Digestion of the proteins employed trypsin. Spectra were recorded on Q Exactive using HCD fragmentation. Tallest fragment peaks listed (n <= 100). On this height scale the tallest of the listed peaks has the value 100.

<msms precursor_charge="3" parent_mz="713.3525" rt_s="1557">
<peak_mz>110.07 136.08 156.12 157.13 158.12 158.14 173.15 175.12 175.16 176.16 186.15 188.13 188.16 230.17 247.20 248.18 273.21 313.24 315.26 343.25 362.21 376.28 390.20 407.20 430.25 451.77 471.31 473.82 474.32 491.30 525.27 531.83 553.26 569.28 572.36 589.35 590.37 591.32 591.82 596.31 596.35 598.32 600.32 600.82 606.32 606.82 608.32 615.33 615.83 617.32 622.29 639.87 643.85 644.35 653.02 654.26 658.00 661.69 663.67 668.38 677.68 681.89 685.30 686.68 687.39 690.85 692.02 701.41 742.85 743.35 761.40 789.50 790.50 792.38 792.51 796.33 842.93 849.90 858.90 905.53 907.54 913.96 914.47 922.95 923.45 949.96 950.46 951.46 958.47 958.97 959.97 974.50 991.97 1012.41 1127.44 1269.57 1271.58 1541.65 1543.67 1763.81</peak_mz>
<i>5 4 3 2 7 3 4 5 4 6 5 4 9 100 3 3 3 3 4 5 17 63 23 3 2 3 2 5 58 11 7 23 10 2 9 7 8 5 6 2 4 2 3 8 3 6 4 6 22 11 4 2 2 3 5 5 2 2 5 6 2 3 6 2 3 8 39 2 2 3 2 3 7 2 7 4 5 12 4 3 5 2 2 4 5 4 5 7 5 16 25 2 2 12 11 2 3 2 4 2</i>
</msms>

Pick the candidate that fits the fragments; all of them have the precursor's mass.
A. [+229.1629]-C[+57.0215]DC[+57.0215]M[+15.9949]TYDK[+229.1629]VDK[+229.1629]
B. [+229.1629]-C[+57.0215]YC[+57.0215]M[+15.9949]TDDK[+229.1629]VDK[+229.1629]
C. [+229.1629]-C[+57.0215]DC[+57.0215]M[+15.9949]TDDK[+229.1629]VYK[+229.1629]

B fits best.

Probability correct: 90%
Labelled peaks:
136.08: Y immonium
230.17: tag ion
362.21: a(1)
376.28: y(1)
390.20: b(1)
474.32: y(4)^2
491.30: y(2)
525.27: a(2)
531.83: y(5)^2
553.26: b(2)
572.36: y(3)-18
589.35: y(6)^2
590.37: y(3)
639.87: y(7)^2
685.30: a(3)
687.39: int DDK[+229.1629]V
692.02: prec-64^3
796.33: b(4)-64
1012.41: b(6)-64
1127.44: b(7)-64